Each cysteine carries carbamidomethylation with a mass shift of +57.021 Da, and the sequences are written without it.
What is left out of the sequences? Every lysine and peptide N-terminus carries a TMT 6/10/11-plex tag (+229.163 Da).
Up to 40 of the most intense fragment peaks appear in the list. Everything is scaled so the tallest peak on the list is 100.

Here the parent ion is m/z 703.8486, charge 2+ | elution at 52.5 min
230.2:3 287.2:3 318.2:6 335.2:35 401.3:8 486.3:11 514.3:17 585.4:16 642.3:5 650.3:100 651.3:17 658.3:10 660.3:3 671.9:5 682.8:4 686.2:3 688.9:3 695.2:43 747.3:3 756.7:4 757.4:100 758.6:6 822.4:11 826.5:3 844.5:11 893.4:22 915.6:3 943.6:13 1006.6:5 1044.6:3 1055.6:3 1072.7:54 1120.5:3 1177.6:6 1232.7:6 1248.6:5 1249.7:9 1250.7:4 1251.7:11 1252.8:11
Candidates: {"GNIAGDSVECR": "99%"}
Molecular formula: C53[13C]4H96N17[15N]O21S
Calculated monoisotopic mass: 1405.6823 Da
Backbone bonds with an ion: 10 of 10
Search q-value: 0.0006
Protein's organism: Paratrimastix pyriformis
Measured neutral mass: 1405.683 Da
Matched peaks:
- 650.3: y5
- 757.4: b6
- 1072.7: b9
- 695.2: parent-H2O(2+)
- 335.2: y2
- 893.4: y8
- 651.3: y5+i
- 514.3: b3
- 585.4: b4
- 943.6: b8
- 844.5: b7
- 822.4: y7
- 486.3: a3
- 401.3: b2
- 758.6: b6+i
- 318.2: y2-NH3
- 1232.7: b10
- 642.3: b5
- 1006.6: y9
- 915.6: a8
- 747.3: y6-H2O
- 287.2: b1
- 1120.5: y10
- 826.5: b7-H2O
- 1055.6: b9-NH3
- 1044.6: a9

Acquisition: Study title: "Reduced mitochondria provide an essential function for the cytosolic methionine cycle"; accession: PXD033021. The analysed material came from Paratrimastix pyriformis. Sample conditions: material: cells; tmt channels: differential centrifugation subcellular fractions (LOPIT). The enzyme used for digestion was trypsin. Which instrument and fragmentation? Orbitrap Fusion and CID. The fragment scans are low resolution (about ±0.5 m/z).